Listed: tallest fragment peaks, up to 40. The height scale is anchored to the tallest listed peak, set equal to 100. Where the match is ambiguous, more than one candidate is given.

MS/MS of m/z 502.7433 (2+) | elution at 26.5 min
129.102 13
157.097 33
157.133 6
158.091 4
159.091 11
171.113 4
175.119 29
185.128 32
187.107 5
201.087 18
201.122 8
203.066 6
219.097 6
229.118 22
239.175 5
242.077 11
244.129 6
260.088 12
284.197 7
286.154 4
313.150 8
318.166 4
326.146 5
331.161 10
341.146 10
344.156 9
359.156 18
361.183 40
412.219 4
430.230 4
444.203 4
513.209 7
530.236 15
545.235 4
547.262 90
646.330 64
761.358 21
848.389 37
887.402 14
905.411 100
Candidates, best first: {"VGSDVWGER": 0.99}
PTMs: none
Chemical formula: C43H65N13O15
Calculated mass: 1003.4723 Da
Precursor error: -0.3 ppm
Matched intensity: 79%
Bonds covered: 7 of 8
Observed mass: 1003.472 Da
Residues the ladder does not order: G7-E8
Fragment annotation: 175.12 y1, 361.18 y3, 547.26 y4, 646.33 y5, 761.36 y6, 848.39 y7, 905.41 y8, 157.10 b2, 244.13 b3, 359.16 b4, 158.09 y1-NH3, 286.15 y2-H2O, 344.16 y3-NH3, 530.24 y4-NH3, 887.40 y8-H2O, 444.20 y8-H2O++, 341.15 b4-H2O, 129.10 a2, 331.16 a4, 203.07 internal-SD, 242.08 internal-GSD-H2O, 260.09 internal-GSD, 159.09 imm W

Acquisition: Experimental condition: run type: standard. For these spectra the fragmentation method was HCD. The sample consists of synthetic peptides.